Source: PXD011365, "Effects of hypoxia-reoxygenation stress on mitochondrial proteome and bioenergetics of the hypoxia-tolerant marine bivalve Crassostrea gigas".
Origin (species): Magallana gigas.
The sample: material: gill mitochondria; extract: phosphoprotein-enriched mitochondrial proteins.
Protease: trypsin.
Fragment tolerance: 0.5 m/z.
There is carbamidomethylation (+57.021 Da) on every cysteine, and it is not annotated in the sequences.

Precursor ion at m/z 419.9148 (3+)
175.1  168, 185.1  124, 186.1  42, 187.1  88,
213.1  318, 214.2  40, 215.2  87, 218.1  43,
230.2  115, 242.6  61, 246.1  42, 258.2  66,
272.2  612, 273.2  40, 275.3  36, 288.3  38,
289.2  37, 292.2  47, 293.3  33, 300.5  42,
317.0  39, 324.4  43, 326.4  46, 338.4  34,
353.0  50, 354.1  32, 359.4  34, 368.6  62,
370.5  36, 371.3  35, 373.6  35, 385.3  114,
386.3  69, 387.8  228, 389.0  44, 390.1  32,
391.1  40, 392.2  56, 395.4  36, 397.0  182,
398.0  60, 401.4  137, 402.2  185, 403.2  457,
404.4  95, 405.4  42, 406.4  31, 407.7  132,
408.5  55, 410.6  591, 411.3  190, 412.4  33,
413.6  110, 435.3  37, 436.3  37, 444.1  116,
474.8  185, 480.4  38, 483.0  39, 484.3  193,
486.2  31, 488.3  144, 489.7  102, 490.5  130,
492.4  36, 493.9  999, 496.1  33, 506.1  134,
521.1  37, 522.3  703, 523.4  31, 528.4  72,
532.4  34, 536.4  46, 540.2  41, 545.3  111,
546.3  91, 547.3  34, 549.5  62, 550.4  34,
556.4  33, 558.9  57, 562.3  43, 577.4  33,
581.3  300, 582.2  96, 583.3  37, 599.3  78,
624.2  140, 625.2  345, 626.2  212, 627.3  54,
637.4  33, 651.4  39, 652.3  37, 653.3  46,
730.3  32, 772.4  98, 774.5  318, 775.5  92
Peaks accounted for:
- y1, 175.1
- a2, 187.1
- b2, 215.2
- y2, 272.2
- b7²⁺, 387.8
- y4, 484.3
- b9²⁺, 493.9
- y9²⁺, 522.3
- b7, 774.5
- b7 M+1, 775.5
Candidate sequences: {"TLVHPLLPDPR": "60%", "TIVHPLLPDPR": "20%"}
The I/L forms fit the peaks equally well.
Measured neutral mass: 1256.723 Da